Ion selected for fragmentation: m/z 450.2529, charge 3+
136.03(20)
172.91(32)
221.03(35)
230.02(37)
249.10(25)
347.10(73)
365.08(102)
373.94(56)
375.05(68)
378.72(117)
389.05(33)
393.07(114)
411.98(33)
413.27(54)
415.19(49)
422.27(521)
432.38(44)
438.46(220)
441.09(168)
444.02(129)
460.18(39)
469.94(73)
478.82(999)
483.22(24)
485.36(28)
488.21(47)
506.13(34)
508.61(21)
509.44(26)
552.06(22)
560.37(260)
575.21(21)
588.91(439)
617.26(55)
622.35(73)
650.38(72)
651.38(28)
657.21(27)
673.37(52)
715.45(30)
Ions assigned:
485.36 y4
378.72 y7²⁺
422.27 y8²⁺
478.82 y9²⁺
560.37 y10²⁺
588.91 y11²⁺
172.91 b2
230.02 b3
393.07 b4
506.13 b5
650.38 b7
375.05 b4-H2O
488.21 b5-H2O
575.21 b6-H2O
365.08 a4
136.03 Imm-Y
651.38 b7 13C
Potential peptides:
1. DGGYISGTIIKPK (confident, 99%)
Chemical formula: C61H101N15O19
Precursor mass error: -2.2 ppm
Explained intensity: 68%
Bond coverage: 7 of 12

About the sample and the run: Conditions of this sample: organism: groundwater microbial community; material: filtered groundwater biomass; setting: high-CO2 cold-water geyser groundwater; extract: SDS protein extract, in-gel tryptic digest. Digestion protease: trypsin. Note that the data were acquired on LTQ Orbitrap Elite with CID fragmentation. Fragment masses are of low resolution, good to about 0.5 m/z.